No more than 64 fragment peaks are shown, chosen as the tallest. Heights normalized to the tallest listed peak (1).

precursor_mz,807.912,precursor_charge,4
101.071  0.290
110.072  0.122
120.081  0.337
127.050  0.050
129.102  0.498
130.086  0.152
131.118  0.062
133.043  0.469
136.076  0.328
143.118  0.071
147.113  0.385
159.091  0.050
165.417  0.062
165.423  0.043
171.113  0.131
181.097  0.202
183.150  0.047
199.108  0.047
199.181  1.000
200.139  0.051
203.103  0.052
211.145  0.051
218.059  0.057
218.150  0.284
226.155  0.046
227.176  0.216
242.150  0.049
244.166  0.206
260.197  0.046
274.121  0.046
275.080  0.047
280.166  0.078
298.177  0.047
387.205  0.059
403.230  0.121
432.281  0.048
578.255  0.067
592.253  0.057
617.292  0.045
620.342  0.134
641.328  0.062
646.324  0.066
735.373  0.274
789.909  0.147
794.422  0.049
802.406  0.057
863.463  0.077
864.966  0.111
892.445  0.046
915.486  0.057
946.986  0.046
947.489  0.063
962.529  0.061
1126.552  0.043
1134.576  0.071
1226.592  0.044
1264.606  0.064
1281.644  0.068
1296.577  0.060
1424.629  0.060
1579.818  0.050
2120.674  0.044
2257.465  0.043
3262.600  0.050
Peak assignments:
147.113  y(1) +K
218.150  y(2) +A
432.281  y(4) +TI
620.342  y(6) +GM
735.373  y(7) +D
863.463  y(8) +K
962.529  y(9) +V
1134.576  y(11) +GD
1281.644  y(12) +F
641.328  y(12)^2
789.909  y(15)^2 +PTV
227.176  b(2) +LL
387.205  b(3) +C(+57.02)
129.102  y(1)-18
130.086  y(1)-17
200.139  y(2)-18
1264.606  y(12)-17
199.181  a(2)
171.113  internal PT-28
181.097  internal PT-18
199.108  internal PT
218.059  internal C(+57.02)G
242.150  internal IQ
274.121  internal LC(+57.02)
275.080  internal C(+57.02)GG
280.166  internal PTV-18
298.177  internal PTV
617.292  internal PTVFGD
101.071  imm(Q)
120.081  imm(F)
133.043  imm(C(cam))
136.076  imm(Y)
Interpretation: LLC(+57.02)GGGAAADRGYFIQPTVFGDVKDGMTIAK
Confidence in the match: 0.90
Modifications: carbamidomethylation on C3 | Formula: C143H226N38O43S2 | Monoisotopic mass: 3227.6107 Da | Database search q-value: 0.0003 | Taxon: Mus musculus | Measured neutral mass: 3227.619 Da | Order not fixed by the main ion series: G4-Q16, P17-V19, G21-D22, G26-M27, T28-I29

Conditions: The sample was obtained from Mus musculus. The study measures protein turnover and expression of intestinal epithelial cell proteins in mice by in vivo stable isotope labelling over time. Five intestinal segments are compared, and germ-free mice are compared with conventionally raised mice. Experimental condition: fraction: SAX fraction pH 3. Protease: trypsin. Method used for fragmentation: HCD.